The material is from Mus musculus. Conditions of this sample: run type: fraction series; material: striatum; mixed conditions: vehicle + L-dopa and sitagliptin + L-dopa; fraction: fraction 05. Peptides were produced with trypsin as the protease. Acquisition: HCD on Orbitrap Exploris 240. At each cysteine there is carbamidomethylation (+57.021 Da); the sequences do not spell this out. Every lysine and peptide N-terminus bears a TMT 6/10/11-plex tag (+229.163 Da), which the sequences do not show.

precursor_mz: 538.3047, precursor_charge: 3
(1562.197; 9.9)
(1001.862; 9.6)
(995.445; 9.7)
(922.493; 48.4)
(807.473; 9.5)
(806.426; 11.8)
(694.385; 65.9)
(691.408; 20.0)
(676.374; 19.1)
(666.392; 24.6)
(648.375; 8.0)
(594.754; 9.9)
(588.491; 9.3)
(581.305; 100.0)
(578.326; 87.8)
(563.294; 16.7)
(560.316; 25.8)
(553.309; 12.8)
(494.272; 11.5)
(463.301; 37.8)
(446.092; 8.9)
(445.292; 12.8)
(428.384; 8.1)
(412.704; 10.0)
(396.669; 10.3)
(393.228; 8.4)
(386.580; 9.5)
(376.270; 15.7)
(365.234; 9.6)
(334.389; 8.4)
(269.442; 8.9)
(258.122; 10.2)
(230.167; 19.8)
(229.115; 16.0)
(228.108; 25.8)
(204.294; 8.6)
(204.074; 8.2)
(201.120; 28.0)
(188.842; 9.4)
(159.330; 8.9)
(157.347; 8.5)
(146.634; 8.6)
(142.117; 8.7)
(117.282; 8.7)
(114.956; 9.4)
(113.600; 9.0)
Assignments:
  376.27 y1 +K
  463.30 y2 +S
  578.33 y3 +D
  691.41 y4 +L
  806.43 y5 +D
  560.32 y8++ +SIL
  393.23 b1 +Y
  494.27 b2 +T
  581.31 b3 +S
  694.39 b4 +I
  807.47 b5 +L
  922.49 b6 +D
  445.29 y2-H2O
  563.29 b3-H2O
  676.37 b4-H2O
  365.23 a1
  553.31 a3
  666.39 a4
  201.12 int. SI
  229.12 int. LD
  230.17 cleaved tag
Proposed peptides:
#1 YTSILDLDSK (very high, 99%)
Mods: only the fixed ones
Formula: C67[13C]8H123N13[15N]2O23
Precursor error: -12.5 ppm
Bond coverage: 9 of 9
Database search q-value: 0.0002
Protein's organism: Mus musculus
Stretches of unproven order: none